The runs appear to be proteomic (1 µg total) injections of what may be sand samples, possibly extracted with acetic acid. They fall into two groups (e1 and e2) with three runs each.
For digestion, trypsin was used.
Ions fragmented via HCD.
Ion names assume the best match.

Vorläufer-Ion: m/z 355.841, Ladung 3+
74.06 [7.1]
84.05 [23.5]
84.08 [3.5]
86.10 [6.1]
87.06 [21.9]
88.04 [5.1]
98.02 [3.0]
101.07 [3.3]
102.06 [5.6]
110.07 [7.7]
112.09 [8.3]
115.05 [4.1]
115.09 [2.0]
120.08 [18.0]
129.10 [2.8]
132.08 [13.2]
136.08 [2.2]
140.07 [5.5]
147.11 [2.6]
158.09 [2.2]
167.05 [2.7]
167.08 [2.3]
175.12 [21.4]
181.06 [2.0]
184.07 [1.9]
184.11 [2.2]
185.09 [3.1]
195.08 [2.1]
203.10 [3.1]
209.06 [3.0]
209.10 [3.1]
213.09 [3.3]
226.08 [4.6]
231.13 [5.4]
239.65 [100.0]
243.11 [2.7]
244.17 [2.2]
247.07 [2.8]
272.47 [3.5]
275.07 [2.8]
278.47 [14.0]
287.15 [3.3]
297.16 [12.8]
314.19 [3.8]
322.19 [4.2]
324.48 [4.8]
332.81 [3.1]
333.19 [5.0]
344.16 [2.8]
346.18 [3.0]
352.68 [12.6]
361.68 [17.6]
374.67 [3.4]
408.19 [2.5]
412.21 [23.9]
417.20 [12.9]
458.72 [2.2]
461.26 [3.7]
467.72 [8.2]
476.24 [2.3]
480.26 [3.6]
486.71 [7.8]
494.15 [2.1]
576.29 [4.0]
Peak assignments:
| m/z | ion |
|---|---|
| 239.65 | y3^2+ |
| 412.21 | y6^2+ |
| 84.05 | imm. E-18 |
| 87.06 | a1 |
| 175.12 | y1 |
| 120.08 | imm. F |
| 361.68 | y5^2+ |
| 297.16 | y4^2+ |
| 352.68 | y5-18^2+ |
| 112.09 | imm. R-17 |
| 467.72 | y7-17^2+ |
| 74.06 | imm. T |
| 102.06 | imm. E |
| 231.13 | y3-17^2+ |
| 88.04 | imm. D |
| 226.08 | b2-17 |
| 576.29 | y4-17 |
| 314.19 | y2-17 |
| 461.26 | y3-17 |
| 101.07 | imm. Q |
| 243.11 | b2 |
| 476.24 | y7^2+ |
| 158.09 | y1-17 |
Potential peptides:
#1 NQTEDFRR (prob. 0.99)
Share of listed intensity explained: 65%